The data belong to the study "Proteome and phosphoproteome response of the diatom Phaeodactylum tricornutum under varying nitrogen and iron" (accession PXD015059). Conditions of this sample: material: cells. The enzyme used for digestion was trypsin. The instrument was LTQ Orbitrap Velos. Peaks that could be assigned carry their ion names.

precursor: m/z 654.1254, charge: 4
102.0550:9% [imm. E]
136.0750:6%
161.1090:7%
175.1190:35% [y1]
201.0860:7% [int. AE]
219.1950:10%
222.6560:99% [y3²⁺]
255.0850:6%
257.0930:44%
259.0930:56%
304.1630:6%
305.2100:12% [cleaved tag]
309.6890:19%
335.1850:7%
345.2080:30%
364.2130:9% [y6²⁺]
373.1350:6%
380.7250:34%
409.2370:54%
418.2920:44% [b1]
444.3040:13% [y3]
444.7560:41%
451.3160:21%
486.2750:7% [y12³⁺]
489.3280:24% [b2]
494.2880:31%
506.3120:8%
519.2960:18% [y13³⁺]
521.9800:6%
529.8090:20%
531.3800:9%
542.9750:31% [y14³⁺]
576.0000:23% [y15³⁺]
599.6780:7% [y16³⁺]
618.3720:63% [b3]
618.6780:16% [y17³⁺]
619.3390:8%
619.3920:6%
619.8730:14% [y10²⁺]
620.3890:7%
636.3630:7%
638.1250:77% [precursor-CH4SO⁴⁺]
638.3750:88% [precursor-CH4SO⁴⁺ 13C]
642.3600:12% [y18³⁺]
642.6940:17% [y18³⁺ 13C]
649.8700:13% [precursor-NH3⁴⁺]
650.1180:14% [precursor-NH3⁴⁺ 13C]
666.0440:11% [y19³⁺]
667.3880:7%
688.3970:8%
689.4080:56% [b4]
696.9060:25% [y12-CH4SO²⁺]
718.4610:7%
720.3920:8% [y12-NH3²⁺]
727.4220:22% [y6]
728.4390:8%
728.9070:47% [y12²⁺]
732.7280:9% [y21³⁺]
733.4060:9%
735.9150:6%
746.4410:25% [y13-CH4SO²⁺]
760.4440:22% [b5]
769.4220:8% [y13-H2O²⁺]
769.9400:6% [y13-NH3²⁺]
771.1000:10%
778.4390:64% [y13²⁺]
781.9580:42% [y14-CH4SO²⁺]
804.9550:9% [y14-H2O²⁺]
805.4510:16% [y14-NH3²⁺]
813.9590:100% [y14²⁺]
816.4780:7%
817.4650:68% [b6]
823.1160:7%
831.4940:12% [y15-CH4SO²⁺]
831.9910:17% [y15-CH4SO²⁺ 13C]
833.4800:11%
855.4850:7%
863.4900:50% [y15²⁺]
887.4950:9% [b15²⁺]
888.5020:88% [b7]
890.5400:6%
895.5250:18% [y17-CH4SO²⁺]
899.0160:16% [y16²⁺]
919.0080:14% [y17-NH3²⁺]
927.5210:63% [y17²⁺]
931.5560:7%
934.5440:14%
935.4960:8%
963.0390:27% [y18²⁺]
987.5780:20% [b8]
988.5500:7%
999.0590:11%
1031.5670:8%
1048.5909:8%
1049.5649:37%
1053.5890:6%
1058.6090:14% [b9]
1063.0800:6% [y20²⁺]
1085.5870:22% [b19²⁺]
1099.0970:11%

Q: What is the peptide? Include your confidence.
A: (+304.21)-IAEAAGAVAVM(+15.99)ALERIPADIRR
ID confidence: very high